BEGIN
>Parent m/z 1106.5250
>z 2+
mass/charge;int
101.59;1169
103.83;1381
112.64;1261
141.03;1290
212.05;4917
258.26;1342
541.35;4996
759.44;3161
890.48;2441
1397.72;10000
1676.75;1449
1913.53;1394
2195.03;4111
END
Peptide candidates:
1) GSVMNPNDHPHGGGEGRAPIGR (tentative)
Ions assigned:
mz,ion
1397.72,y14

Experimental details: The sample comes from Bacillus subtilis subsp. subtilis str. 168. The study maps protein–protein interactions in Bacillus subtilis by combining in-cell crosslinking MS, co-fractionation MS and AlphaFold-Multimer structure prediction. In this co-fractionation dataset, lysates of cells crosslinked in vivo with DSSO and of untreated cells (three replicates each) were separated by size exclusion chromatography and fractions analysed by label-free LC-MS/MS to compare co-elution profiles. Sample details: strain: 168. Cleavage enzyme: trypsin. Spectra were acquired on Q Exactive.